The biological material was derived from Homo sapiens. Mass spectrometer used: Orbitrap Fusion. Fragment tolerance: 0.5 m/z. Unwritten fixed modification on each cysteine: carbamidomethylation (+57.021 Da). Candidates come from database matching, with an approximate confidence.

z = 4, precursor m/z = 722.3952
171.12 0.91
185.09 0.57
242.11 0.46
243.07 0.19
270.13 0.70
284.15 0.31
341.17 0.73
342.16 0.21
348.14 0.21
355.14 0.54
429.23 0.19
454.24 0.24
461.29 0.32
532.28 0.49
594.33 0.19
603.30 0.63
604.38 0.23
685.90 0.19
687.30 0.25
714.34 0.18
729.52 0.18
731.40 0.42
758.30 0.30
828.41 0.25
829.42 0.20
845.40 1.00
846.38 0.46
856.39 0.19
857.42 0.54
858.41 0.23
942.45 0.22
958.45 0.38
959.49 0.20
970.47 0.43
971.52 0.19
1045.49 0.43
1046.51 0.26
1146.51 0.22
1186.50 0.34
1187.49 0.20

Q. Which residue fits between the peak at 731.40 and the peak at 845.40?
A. Observed difference: 114.00. Matching residue: asparagine (N). Residue mass: 114.04.

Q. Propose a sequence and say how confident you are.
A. VAVAIPNR[Label:13C(6)15N(4)]PPDAVLTDTTSLNQAALYR[Label:13C(6)15N(4)]
Confidence in the match: confident
Runners-up: none in contention

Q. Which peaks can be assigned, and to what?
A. y7 at 845.40, b2 at 171.12, b4 at 341.17, b3 at 270.13, y5 at 603.30, y1 at 185.09, y4 at 532.28, y7 iso1 at 846.38, a3 at 242.11, y9 at 1045.49, y6 at 731.40, y8 at 958.45, y3 at 461.29, y9 iso1 at 1046.51, y7-NH3 at 828.41, b5 at 454.24, y5 iso1 at 604.38, y10 at 1146.51, y2 at 348.14, y8 iso1 at 959.49, y6-NH3 at 714.34

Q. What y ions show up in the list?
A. y1, y2, y3, y4, y5, y6, y7, y8, y9 and y10.

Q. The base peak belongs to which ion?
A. The signal at m/z 845.40 corresponds to y7, namely the last 7 residues (NQAALYR), charge 1+.

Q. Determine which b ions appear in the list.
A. b2, b3, b4 and b5.